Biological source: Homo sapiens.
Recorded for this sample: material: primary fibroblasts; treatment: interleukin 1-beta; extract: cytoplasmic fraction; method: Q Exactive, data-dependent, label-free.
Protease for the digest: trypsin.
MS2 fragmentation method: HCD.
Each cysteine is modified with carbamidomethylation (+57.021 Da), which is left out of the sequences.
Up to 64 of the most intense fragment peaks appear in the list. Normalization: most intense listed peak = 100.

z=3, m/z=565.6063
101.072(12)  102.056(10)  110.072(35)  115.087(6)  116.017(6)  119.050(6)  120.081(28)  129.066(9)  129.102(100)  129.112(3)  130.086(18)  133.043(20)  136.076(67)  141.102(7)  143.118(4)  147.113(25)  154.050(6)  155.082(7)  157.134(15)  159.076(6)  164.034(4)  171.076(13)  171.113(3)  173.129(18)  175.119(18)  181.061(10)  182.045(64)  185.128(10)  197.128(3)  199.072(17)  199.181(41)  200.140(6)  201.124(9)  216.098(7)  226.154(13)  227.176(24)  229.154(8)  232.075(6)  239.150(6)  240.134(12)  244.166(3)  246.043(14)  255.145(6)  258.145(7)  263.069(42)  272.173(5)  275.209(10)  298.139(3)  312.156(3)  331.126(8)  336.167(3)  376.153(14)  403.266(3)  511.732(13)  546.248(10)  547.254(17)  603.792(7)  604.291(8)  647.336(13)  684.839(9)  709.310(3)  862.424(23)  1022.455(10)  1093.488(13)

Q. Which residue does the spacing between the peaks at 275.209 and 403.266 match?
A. Observed difference: 128.057. Matching residue: glutamine (Q). Residue mass: 128.059.

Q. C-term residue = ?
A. Lysine, written K.

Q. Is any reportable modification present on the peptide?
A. Yes. On the peptide: oxidation on M2.

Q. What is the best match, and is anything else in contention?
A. DM(+15.99)LLLACSQDEQKK - confident, 99%

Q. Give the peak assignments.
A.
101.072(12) [Imm-Q]  102.056(10) [Imm-E]  110.072(35) [n/a]  115.087(6) [n/a]  116.017(6) [n/a]  119.050(6) [n/a]  120.081(28) [n/a]  129.066(9) [n/a]  129.102(100) [y1-18]  129.112(3) [n/a]  130.086(18) [y1-17]  133.043(20) [Imm-C(cam)]  136.076(67) [n/a]  141.102(7) [n/a]  143.118(4) [n/a]  147.113(25) [y1]  154.050(6) [n/a]  155.082(7) [n/a]  157.134(15) [n/a]  159.076(6) [n/a]  164.034(4) [n/a]  171.076(13) [n/a]  171.113(3) [n/a]  173.129(18) [n/a]  175.119(18) [n/a]  181.061(10) [n/a]  182.045(64) [n/a]  185.128(10) [n/a]  197.128(3) [n/a]  199.072(17) [b2-64]  199.181(41) [n/a]  200.140(6) [n/a]  201.124(9) [n/a]  216.098(7) [n/a]  226.154(13) [n/a]  227.176(24) [n/a]  229.154(8) [n/a]  232.075(6) [n/a]  239.150(6) [n/a]  240.134(12) [n/a]  244.166(3) [n/a]  246.043(14) [n/a]  255.145(6) [n/a]  258.145(7) [y4-17^2]  263.069(42) [b2]  272.173(5) [n/a]  275.209(10) [y2]  298.139(3) [n/a]  312.156(3) [b3-64]  331.126(8) [internal SQD]  336.167(3) [n/a]  376.153(14) [b3]  403.266(3) [y3]  511.732(13) [y8^2]  546.248(10) [n/a]  547.254(17) [y9^2]  603.792(7) [y10^2]  604.291(8) [y10^2 iso1]  647.336(13) [y5]  684.839(9) [n/a]  709.310(3) [n/a]  862.424(23) [y7]  1022.455(10) [y8]  1093.488(13) [y9]

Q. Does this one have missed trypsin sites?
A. The enzyme failed to cut after K13, giving a count of 1.

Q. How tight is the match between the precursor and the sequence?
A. Error in ppm: -2.6 (calculated m/z 565.6078).